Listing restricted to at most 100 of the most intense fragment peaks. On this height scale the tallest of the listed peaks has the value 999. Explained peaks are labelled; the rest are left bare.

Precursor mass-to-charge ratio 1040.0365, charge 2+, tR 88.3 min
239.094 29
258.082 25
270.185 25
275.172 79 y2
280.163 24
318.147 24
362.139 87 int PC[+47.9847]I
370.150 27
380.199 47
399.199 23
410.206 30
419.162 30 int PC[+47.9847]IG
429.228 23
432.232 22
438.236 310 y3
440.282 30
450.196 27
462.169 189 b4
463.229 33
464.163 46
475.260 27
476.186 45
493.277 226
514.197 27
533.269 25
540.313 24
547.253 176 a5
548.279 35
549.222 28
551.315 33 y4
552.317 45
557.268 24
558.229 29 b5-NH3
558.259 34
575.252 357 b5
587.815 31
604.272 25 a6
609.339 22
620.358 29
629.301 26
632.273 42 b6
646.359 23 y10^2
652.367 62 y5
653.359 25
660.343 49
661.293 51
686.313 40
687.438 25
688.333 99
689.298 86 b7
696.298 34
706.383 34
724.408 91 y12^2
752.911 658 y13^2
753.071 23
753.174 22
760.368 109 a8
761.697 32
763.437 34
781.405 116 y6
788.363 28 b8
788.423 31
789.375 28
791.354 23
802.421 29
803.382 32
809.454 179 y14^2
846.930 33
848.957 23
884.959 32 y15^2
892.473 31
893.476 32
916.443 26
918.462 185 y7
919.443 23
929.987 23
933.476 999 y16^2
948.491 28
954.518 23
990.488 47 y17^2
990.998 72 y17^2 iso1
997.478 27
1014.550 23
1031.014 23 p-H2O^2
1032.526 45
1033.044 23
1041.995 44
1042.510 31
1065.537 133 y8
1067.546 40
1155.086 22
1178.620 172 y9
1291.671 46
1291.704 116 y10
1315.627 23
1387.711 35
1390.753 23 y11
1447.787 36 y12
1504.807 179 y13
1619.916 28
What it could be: {"VNPC[+47.9847]IGGVILFHETLYQK": "very likely, 90%"}
Mass error: +3.7 ppm
Bond coverage: 16 of 17
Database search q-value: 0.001
From protein: Fructose-bisphosphate aldolase A (ALDOA, P04075)
Precursor neutral mass: 2078.058 Da
Stretches of unproven order: Q17-K18

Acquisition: organism=Homo sapiens. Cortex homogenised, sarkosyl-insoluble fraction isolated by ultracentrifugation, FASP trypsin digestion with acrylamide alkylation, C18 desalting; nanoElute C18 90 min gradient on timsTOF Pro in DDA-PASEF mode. Recorded for this sample: material: cerebral cortex; clinical group: chronic traumatic encephalopathy; extract: sarkosyl-insoluble fraction. The protein sample was treated with trypsin for digestion. Data acquired on timsTOF Pro.